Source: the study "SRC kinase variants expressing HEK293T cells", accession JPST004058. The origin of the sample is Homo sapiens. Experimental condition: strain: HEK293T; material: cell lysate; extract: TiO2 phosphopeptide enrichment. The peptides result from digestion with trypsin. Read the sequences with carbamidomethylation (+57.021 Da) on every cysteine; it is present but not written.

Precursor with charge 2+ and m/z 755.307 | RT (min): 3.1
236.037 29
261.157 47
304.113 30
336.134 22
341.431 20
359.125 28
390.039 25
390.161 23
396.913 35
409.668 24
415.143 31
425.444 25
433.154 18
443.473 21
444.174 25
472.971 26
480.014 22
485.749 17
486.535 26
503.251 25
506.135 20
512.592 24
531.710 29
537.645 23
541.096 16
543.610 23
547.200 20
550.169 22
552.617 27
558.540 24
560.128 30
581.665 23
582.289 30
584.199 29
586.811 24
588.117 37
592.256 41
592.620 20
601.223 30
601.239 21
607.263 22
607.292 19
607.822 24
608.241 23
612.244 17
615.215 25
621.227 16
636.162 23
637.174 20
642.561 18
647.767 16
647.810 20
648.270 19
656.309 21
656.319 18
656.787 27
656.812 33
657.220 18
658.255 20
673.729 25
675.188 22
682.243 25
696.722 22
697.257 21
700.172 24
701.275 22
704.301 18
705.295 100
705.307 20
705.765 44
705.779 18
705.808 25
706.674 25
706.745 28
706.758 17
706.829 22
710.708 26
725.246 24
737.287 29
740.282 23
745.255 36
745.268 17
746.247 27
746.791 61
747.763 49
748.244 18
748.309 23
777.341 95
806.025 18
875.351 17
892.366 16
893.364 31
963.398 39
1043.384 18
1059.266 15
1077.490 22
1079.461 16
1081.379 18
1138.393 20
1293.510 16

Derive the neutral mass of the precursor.
1508.599 Da [(m/z − 1.00728) × 2].

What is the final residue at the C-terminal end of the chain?
Lysine, symbol K.

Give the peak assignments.
ion	m/z
y2	261.157
b3	304.113
b4-H2O	415.143
b4	433.154
b5	547.200
y5	592.256
prec-NH3++	746.791
y7	777.341
y8-NH3	875.351
y8	892.366
y9	963.398
y12	1293.510

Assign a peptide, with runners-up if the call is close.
{"DTSENADGQSDENK": 0.90}

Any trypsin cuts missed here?
No missed cleavages.

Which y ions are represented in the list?
y2, y5, y7, y8, y9 and y12.

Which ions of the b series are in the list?
b3, b4 and b5.

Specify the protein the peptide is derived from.
Matrin-3 (MATR3, P43243), residues 757 to 770.